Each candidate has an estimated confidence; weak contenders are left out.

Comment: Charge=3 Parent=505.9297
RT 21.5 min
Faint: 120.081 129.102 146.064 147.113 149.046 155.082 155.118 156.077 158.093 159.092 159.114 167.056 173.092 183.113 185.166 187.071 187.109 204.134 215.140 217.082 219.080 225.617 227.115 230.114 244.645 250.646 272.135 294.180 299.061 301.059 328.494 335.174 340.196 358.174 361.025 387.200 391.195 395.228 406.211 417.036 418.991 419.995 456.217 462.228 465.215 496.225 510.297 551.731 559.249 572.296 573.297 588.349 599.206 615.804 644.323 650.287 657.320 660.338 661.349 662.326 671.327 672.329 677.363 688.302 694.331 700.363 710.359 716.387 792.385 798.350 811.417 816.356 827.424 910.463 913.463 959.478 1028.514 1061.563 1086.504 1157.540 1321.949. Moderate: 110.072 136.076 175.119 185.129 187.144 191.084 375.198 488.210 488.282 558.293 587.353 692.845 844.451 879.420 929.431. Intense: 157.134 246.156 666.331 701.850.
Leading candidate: IATDRDQEVIEAR (0.99)
Calculated mass: 1514.7689 Da
Species: Paracoccus denitrificans
Observed mass: 1514.767 Da
Residues whose order the peaks leave open: none
Interpreted peaks: 175.119 is y1+ | 246.156 is y2+ | 375.198 is y3+ | 488.282 is y4+ | 244.645 is y4++ | 587.353 is y5+ | 294.180 is y5++ | 716.387 is y6+ | 844.451 is y7+ | 959.478 is y8+ | 558.293 is y9++ | 615.804 is y10++ | 666.331 is y11++ | 701.850 is y12++ | 185.129 is b2+ | 672.329 is b6+ | 929.431 is b8+ | 465.215 is b8++ | 671.327 is b12++ | 158.093 is y1-NH3+ | 358.174 is y3-NH3+ | 827.424 is y7-NH3+ | 657.320 is y11-H2O++ | 692.845 is y12-H2O++ | 456.217 is b8-H2O++ | 662.326 is b12-H2O++ | 157.134 is a2+ | 155.082 is internal AT-H2O | 173.092 is internal AT | 217.082 is internal TD | 272.135 is internal DR | 488.210 is internal TDRD
Probable co-eluting peptide: MSDTAVAMGK, 2+, precursor 505.73. Ions: 147.113 is y1+ | 204.134 is y2+ | 219.080 is b2+ | 335.174 is y3+ | 406.211 is y4+ | 677.363 is y7+ | 879.420 is y9+

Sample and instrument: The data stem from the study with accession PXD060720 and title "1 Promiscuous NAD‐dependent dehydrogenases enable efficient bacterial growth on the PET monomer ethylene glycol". Source species: Paracoccus denitrificans SD1. Recorded for this sample: material: cells. Proteins were cut into peptides with trypsin. Spectra from Orbitrap Exploris 480, fragmentation method HCD.